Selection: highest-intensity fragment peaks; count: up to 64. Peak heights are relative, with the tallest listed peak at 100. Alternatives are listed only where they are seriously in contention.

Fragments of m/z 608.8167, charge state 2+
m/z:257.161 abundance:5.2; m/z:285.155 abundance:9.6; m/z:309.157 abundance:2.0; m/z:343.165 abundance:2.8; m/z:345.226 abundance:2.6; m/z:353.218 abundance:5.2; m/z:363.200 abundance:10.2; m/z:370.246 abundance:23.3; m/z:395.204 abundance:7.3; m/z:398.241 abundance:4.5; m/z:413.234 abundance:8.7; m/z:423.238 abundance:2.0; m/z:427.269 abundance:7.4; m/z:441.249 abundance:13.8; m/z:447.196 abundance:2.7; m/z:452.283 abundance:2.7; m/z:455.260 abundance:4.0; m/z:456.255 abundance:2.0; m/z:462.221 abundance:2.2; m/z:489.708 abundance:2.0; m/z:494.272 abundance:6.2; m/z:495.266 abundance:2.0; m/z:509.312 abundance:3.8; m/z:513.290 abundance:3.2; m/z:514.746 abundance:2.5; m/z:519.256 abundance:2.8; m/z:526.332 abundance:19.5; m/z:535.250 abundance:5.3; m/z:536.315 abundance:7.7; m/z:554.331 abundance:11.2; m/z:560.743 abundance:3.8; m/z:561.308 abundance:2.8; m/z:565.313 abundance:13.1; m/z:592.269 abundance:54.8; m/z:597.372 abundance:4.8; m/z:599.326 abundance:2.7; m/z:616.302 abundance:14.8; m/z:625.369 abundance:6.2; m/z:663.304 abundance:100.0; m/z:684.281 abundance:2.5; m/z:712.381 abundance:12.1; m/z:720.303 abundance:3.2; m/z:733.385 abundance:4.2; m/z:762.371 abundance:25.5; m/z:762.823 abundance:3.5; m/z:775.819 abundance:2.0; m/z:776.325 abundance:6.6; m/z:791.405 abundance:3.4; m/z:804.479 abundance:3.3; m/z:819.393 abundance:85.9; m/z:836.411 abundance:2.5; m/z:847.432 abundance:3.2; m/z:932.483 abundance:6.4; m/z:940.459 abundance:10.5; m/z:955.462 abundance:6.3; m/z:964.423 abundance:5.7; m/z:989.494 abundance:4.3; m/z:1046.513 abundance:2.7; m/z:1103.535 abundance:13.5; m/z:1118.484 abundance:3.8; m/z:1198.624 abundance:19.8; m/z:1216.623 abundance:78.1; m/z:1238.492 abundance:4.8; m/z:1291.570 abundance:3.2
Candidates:
1) LGGGLGVAGGN[Deamidated]STR, probability 0.98
Formula: C49H85N17O19
Theoretical neutral mass: 1215.6208 Da
Intensity explained: 69%
Bonds covered: 10 of 13
Protein: Mediator of RNA polymerase II transcription subunit 4 (MED4, Q9NPJ6)
Position in protein: 14-27
Taxon: Homo sapiens
Order taken from the database: G10-N11, S12-R14
Marked peaks:
363.200  y3
535.250  y5
592.269  y6
663.304  y7
762.371  y8
819.393  y9
932.483  y10
989.494  y11
1046.513  y12
1103.535  y13
285.155  b4
398.241  b5
455.260  b6
554.331  b7
625.369  b8
536.315  b7-H2O
836.411  b11-H2O
257.161  a4
370.246  a5
526.332  a7
597.372  a8
1216.623  precursor

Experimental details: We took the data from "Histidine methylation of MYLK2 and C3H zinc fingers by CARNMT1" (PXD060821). The study's record names Caenorhabditis elegans and Homo sapiens. Sample conditions: strain: Flp-In T-REx 293 (HEK293-derived). Protease for the digest: trypsin. The mass spectrometer used for acquisition was timsTOF Pro.